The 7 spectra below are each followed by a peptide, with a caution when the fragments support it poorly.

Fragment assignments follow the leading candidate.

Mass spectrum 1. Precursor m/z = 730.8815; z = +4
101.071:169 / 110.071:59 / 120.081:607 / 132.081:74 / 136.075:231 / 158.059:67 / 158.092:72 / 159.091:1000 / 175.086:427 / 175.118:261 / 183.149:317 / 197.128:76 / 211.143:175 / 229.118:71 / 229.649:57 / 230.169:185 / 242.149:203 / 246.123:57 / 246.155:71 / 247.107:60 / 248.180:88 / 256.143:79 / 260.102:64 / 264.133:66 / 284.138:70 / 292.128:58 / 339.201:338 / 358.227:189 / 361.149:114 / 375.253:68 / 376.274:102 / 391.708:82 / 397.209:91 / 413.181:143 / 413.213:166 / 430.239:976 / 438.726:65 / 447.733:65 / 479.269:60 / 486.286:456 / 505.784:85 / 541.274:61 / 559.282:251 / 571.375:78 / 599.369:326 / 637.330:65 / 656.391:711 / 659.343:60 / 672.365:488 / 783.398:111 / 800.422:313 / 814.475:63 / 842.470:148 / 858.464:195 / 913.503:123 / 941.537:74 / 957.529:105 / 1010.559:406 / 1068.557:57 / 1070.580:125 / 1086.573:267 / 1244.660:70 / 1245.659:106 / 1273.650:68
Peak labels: 175.118 y(1); 246.155 y(2); 430.239 y(4); 559.282 y(5); 672.365 y(6); 800.422 y(7); 913.503 y(8); 1010.559 y(9); 505.784 y(9)(2+); 1244.660 y(11); 358.227 b(1); 486.286 b(2); 599.369 b(3); 656.391 b(4); 858.464 b(5); 957.529 b(6); 1086.573 b(7); 158.092 y(1)-NH3; 413.213 y(4)-NH3; 541.274 y(5)-H2O; 783.398 y(7)-NH3; 391.708 y(7)-H2O(2+); 1068.557 b(7)-H2O; 571.375 a(3); 183.149 PL-CO internal; 211.143 PL internal; 229.118 VE internal; 242.149 QL internal; 260.102 GW(ox) internal; 264.133 QY-CO internal; 292.128 QY internal; 339.201 PLQ internal; 101.071 imm(Q); 120.081 imm(F); 136.075 imm(Y); 159.091 imm(W); 230.169 tag ion; 1245.659 y(11) iso1
Sequence: (tmt)-QQLGW(ox)VEWLQYSFPLQLEPSAR - favoured, 65%; or (tmt)-QQLGWVEW(ox)LQYSFPLQLEPSAR - outside chance, 5%
The site of the modification is ambiguous.

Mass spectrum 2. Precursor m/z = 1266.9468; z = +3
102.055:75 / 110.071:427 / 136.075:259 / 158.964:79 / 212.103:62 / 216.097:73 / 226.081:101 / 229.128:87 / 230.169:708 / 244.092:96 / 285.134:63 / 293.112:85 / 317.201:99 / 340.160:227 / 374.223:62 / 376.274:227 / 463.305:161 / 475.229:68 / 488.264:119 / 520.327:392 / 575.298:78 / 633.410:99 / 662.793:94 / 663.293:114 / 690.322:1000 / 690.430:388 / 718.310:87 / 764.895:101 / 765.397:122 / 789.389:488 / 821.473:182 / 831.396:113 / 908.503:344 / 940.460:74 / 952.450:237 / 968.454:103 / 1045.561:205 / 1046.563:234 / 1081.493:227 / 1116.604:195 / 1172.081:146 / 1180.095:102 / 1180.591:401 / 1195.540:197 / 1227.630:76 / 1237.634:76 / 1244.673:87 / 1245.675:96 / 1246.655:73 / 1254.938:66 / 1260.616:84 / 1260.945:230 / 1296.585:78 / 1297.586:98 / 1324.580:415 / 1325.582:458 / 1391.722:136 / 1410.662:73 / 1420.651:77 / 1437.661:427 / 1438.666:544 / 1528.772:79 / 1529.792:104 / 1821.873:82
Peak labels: 376.274 y(1); 463.305 y(2); 520.327 y(3); 633.410 y(4); 690.430 y(5); 821.473 y(6); 908.503 y(7); 1045.561 y(8); 1116.604 y(9); 1391.722 y(11); 1528.772 y(12); 764.895 y(12)(2+); 1180.591 y(20)(2+); 317.201 b(1); 374.223 b(2); 488.264 b(3); 575.298 b(4); 690.322 b(5); 789.389 b(6); 952.450 b(7); 1081.493 b(8); 1195.540 b(9); 1324.580 b(10); 1437.661 b(11); 1227.630 y(10)-NH3; 1296.585 a(10); 212.103 PGG internal; 216.097 EN-CO internal; 226.081 EN-H2O internal; 244.092 EN internal; 285.134 HF internal; 293.112 YE internal; 340.160 PGGQ internal; 102.055 imm(E); 110.071 imm(H); 136.075 imm(Y); 230.169 tag ion; 765.397 y(12)(2+) iso1; 1046.563 y(8) iso1; 1297.586 a(10) iso1; 1325.582 b(10) iso1; 1438.666 b(11) iso1
Sequence: (tmt)-SGNSDVYENEIPGGQYTN(deam)LHFQAHSMGLGSK(tmt) selected as M+2 - uncertain, 45%; or (tmt)-SGNSDVYENEIPGGQYTNLHFQAHSMGLGSK(tmt) selected as M+3 - outside chance, 30%; or (tmt)-SGNSDVYENEIPGGQ(deam)YTNLHFQAHSMGLGSK(tmt) selected as M+2 - outside chance, 10%
Deamidation and a 13C precursor both add about 1 Da.

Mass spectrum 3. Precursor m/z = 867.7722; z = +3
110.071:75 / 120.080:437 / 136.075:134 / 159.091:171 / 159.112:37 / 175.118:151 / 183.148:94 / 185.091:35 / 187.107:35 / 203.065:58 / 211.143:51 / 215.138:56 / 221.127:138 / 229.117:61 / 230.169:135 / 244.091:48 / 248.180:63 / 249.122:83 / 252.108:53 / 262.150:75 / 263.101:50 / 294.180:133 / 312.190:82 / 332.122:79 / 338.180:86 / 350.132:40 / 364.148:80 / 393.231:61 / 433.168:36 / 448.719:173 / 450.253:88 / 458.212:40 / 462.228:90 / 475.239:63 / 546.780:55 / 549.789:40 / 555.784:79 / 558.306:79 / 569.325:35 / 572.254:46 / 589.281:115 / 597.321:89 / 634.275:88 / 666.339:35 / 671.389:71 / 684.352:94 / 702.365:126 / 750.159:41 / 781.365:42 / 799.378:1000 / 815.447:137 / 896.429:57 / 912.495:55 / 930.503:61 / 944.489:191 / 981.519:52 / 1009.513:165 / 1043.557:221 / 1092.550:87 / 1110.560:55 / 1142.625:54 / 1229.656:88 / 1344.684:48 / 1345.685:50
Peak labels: 175.118 y(1); 338.180 y(2); 475.239 y(3); 589.281 y(4); 702.365 y(5); 815.447 y(6); 944.489 y(7); 1043.557 y(8); 1142.625 y(9); 1229.656 y(10); 1344.684 y(11); 393.231 b(1); 450.253 b(2); 597.321 b(3); 684.352 b(4); 799.378 b(5); 896.429 b(6); 1009.513 b(7); 1110.560 b(8); 458.212 y(3)-NH3; 572.254 y(4)-NH3; 666.339 b(4)-H2O; 781.365 b(5)-H2O; 1092.550 b(8)-H2O; 569.325 a(3); 981.519 a(7); 159.112 SV-CO internal; 183.148 PL-CO internal; 187.107 SV internal; 203.065 SD internal; 211.143 PL internal; 215.138 LT internal; 221.127 TF-CO internal; 229.117 VE internal; 249.122 TF internal; 252.108 NH internal; 263.101 FN(deam) internal; 294.180 PLT-H2O internal; 312.190 PLT internal; 332.122 FSD-H2O internal; 350.132 FSD internal; 364.148 TFN(deam) internal; 110.071 imm(H); 120.080 imm(F); 136.075 imm(Y); 230.169 tag ion; 1345.685 y(11) iso1
Sequence: (tmt)-YGFSDPLTFN(deam)SVVELINHYR - secure, 98%
Modifications: a TMT 6/10/11-plex tag on the N-terminus and deamidation on N10; Species: Mus musculus; Residues the ladder does not order: none

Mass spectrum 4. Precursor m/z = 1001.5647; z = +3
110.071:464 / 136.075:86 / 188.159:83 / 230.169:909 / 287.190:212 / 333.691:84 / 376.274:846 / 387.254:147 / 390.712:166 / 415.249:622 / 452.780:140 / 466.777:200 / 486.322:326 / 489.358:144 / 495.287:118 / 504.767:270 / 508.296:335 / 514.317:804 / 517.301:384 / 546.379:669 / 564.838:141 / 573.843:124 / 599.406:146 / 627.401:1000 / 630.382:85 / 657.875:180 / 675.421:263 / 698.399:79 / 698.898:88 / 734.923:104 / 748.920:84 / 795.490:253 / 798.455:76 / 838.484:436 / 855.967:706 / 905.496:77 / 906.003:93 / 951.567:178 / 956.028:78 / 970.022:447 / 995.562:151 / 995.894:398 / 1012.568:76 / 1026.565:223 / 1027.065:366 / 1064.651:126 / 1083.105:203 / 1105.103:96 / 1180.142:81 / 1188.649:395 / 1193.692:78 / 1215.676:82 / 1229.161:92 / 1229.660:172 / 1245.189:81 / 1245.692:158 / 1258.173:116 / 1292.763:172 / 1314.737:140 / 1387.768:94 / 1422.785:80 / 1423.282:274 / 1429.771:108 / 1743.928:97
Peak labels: nothing assigned
Sequence: not identified

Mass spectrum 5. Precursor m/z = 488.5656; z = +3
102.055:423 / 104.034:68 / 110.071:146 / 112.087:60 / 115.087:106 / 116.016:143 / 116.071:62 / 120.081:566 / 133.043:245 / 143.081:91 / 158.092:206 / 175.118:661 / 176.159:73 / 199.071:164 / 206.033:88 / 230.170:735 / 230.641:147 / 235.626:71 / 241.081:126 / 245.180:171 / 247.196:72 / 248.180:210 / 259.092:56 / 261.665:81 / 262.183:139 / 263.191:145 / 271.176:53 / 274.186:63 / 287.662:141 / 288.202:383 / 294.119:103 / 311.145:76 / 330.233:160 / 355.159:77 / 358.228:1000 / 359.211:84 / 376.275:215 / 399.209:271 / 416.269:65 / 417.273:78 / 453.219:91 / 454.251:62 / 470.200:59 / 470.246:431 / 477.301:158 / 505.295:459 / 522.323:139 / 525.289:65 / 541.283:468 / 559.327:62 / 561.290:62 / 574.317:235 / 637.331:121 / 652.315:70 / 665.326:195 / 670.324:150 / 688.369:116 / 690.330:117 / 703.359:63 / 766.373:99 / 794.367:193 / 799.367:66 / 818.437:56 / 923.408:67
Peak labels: 175.118 y(1); 399.209 y(3); 470.246 y(4); 235.626 y(4)(2+); 541.283 y(5); 670.324 y(6); 799.367 y(7); 358.228 b(1); 505.295 b(2); 665.326 b(3); 794.367 b(4); 923.408 b(5); 158.092 y(1)-NH3; 311.145 y(2)-NH3; 453.219 y(4)-NH3; 652.315 y(6)-H2O; 330.233 a(1); 477.301 a(2); 637.331 a(3); 766.373 a(4); 115.087 AA-CO internal; 143.081 AA internal; 241.081 EE-H2O internal; 259.092 EE internal; 102.055 imm(E); 110.071 imm(H); 112.087 imm(R-NH3); 120.081 imm(F); 133.043 imm(C(cam)); 230.170 tag ion
Sequence: (tmt)-QFC(cam)EEAAAH(ox)R - favoured, 75%

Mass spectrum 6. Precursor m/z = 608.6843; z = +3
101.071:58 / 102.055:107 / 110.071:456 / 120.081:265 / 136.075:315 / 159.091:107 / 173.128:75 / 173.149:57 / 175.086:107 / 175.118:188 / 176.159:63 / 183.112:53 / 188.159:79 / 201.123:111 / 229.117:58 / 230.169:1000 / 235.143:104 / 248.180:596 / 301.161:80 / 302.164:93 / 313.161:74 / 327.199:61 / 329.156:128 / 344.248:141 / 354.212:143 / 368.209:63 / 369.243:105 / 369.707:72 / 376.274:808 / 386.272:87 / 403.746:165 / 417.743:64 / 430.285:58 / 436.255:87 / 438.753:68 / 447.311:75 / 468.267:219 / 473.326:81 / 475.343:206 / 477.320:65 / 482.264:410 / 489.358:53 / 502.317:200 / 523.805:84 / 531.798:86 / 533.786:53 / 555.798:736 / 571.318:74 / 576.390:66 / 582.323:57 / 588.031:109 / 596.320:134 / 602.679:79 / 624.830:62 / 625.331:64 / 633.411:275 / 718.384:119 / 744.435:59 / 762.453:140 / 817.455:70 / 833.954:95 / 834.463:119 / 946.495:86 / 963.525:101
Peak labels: 376.274 y(1); 475.343 y(2); 576.390 y(3); 633.411 y(4); 762.453 y(5); 386.272 b(1); 368.209 b(3)(2+); 417.743 b(4)(2+); 963.525 b(5); 482.264 b(5)(2+); 531.798 b(6)(2+); 596.320 b(7)(2+); 624.830 b(8)(2+); 744.435 y(5)-H2O; 571.318 b(2)-NH3; 718.384 b(3)-NH3; 817.455 b(4)-NH3; 946.495 b(5)-NH3; 602.679 prec-H2O(3+); 102.055 imm(E); 120.081 imm(F); 159.091 imm(W); 230.169 tag ion; 625.331 b(8)(2+) iso1
Sequence: (tmt)-RW(ox)FVEVEGTVK(tmt) - favoured, 75%

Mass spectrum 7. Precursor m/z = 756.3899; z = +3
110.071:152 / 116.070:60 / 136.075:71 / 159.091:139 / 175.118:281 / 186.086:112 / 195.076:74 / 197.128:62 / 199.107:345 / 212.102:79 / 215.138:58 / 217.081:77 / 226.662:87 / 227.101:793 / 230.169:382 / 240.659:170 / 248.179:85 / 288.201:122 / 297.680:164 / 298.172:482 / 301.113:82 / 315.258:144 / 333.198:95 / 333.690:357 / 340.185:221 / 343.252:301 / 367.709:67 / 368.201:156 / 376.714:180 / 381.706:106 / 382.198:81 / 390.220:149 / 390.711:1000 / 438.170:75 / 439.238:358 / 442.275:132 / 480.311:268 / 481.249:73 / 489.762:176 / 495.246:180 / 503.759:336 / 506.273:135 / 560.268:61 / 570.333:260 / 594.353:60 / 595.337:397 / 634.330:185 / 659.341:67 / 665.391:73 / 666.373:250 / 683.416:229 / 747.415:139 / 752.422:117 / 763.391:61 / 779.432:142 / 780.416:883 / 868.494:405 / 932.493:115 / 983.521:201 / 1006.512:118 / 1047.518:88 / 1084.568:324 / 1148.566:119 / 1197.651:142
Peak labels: 175.118 y(1); 288.201 y(2); 506.273 y(4); 634.330 y(5); 747.415 y(6); 932.493 y(8); 1047.518 y(9); 1148.566 y(10); 343.252 b(1); 480.311 b(2); 240.659 b(2)(2+); 595.337 b(3); 298.172 b(3)(2+); 666.373 b(4); 333.690 b(4)(2+); 780.416 b(5); 390.711 b(5)(2+); 439.238 b(6)(2+); 1006.512 b(7); 503.759 b(7)(2+); 442.275 y(4)-CH4SO; 570.333 y(5)-CH4SO; 683.416 y(6)-CH4SO; 868.494 y(8)-CH4SO; 983.521 y(9)-CH4SO; 1084.568 y(10)-CH4SO; 1197.651 y(11)-CH4SO; 763.391 b(5)-NH3; 381.706 b(5)-H2O(2+); 382.198 b(5)-NH3(2+); 495.246 b(7)-NH3(2+); 315.258 a(1); 752.422 a(5); 186.086 AN internal; 197.128 LT-H2O internal; 199.107 PE-CO internal; 212.102 NP internal; 215.138 LT internal; 217.081 TD internal; 227.101 PE internal; 301.113 N(deam)AN internal; 340.185 PEL internal; 438.170 HN(deam)AN internal; 110.071 imm(H); 230.169 tag ion
Sequence: (tmt)-IHN(deam)ANPELTDGQIQAM(ox)LR - probable, 90%; or (tmt)-IHNAN(deam)PELTDGQIQAM(ox)LR - outside chance, 10%
The site of the modification is ambiguous.
Modifications: a TMT 6/10/11-plex tag on the N-terminus, deamidation on N3 and oxidation on M16; Species: Mus musculus; Residues the ladder does not order: G11-Q12, A15-M16

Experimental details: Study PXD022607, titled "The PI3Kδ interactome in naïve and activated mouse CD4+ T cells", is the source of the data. The sample was obtained from Mus musculus. Recorded for this sample: material: CD4+ T cell blasts; extract: streptavidin affinity purification; mixed: p110δ-AviTag vs control pull-down, unstimulated vs TCR-stimulated. Protein cleavage by trypsin. Instrument and fragmentation method: Q Exactive Plus, HCD.